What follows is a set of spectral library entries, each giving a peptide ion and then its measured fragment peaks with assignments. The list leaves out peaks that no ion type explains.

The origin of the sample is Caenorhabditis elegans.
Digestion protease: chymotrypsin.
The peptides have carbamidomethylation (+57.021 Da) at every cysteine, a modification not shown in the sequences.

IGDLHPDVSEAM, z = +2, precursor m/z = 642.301
150.059 100 y1
199.072 12 int(SE-18)
213.087 17 int(PD)
217.083 16 int(SE)
221.096 41 y2
251.151 13 int(LH)
423.200 24 int(GDLH)
508.290 52 a5
536.285 84 b5
748.366 17 b7
819.441 13 a8
847.435 33 b8
916.458 26 b9-18
934.468 23 b9
1035.513 12 a10
1045.501 18 b10-18
1063.513 53 b10
1134.549 19 b11
Confidence: probable, 95%

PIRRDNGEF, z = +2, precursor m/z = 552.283
120.081 27 immonium F
166.086 44 y1
183.149 32 a2
187.071 9 int(GE)
277.119 22 y2-18
368.198 13 b6-17^2+
543.278 24 prec-18^2+
621.346 26 b5-17
638.374 100 b5
735.389 13 b6-17
737.321 12 y6
752.418 15 b6
792.410 48 b7-17
876.398 20 y7-17
910.486 38 a8
921.453 64 b8-17
938.481 58 b8
989.477 23 y8-17
1006.507 11 y8
Confidence: confident, 99%

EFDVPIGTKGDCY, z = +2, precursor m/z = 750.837
136.076 10 immonium Y
182.081 9 y1
183.149 35 int(PI-28)
211.144 12 int(PI)
249.124 42 a2
259.108 80 b2-18
263.103 13 int(FD)
268.166 11 int(PIG)
277.118 10 b2
301.150 11 int(KGD)
369.213 16 int(PIGT)
374.135 100 b3-18
392.146 54 b3
497.309 20 int(PIGTK)
642.256 28 y5
743.306 13 y6
782.319 9 y7-18
800.325 49 y7
913.410 20 y8
992.452 13 y9-18
1010.462 82 y9
Confidence: confident, 99%

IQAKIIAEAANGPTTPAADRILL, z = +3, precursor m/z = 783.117
200.140 4 int(AK)
201.087 2 int(AE)
242.150 11 b2
313.188 5 b3
441.283 4 b4
511.264 4 int(PAADR)
514.373 9 y4
536.357 3 b5-18
554.368 9 b5
624.347 3 int(PAADRI)
629.400 3 y5
667.451 7 b6
700.437 8 y6
738.490 4 b7
754.448 2 y7-17
771.473 9 y7
867.532 6 b8
868.527 100 y8
938.570 8 b9
951.566 2 y9-18
969.573 13 y9
1009.605 5 b10
1070.621 7 y10
1123.647 3 b11
1167.675 16 y11
1180.670 5 b12
1224.697 8 y12
1338.738 4 y13
Confidence: confident, 99%

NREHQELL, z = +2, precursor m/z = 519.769
101.071 6 immonium Q
110.071 2 immonium H
132.102 3 y1
215.139 3 int(EL-28)
230.114 2 int(QE-28)
240.098 2 int(QE-18)
243.134 2 int(EL)
245.186 5 y2
254.125 3 b2-17
258.108 6 int(QE)
271.151 3 b2
371.193 2 int(QEL)
388.676 2 b6-18^2+
400.194 8 b3
509.258 20 a4
537.253 60 b4
637.317 18 a5
648.286 2 b5-17
665.312 70 b5
766.360 29 a6
777.328 20 b6-17
794.354 100 b6
879.444 5 a7
890.413 6 b7-17
907.439 11 b7
Confidence: confident, 99%

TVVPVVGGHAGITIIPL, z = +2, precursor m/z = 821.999
169.134 4 int(VP-28)
173.129 21 a2
197.129 7 int(VP)
201.124 32 b2
229.155 100 y2
296.197 4 int(VVP)
300.192 5 b3
342.239 3 y3
397.245 4 b4
547.300 8 int(PVVGGH)
917.522 6 b10
1059.632 6 a12
1087.633 12 b12
1170.664 15 b13-18
1188.676 10 b13
1273.761 4 a14
1283.748 11 b14-18
1301.759 10 b14
1414.844 10 b15
Confidence: confident, 99%